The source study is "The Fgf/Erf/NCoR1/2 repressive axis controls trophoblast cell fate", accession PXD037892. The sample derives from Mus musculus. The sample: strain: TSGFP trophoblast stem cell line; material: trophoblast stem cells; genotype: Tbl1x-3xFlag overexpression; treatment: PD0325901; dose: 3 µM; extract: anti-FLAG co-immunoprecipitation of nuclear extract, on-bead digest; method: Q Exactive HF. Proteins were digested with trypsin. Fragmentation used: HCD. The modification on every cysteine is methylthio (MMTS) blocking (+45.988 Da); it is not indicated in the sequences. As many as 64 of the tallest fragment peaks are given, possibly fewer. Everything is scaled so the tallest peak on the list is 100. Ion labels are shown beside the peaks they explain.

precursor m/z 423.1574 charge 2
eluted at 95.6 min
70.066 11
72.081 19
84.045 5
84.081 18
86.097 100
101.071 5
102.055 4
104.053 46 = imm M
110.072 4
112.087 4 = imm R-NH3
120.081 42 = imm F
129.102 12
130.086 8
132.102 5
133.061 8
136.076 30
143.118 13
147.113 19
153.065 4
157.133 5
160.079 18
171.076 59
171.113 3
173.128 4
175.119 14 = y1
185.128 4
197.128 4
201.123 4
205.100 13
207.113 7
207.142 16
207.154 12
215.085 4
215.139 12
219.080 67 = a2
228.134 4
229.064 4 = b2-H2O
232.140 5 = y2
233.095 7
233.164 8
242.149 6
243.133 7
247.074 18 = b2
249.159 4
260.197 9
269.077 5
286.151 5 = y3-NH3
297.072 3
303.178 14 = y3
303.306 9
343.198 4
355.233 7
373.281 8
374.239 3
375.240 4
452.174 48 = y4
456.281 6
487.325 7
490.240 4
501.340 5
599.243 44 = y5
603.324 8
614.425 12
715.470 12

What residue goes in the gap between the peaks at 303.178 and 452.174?
Taking the difference yields 148.996, in agreement with cysteine (C) with methylthio (MMTS) blocking, residue mass 148.997.

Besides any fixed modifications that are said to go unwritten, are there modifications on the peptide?
Negative.

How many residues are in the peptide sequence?
Residues: 7.

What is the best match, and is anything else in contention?
- DMFCAGR (0.99)

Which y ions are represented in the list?
y1, y2, y3, y4 and y5.

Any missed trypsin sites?
No.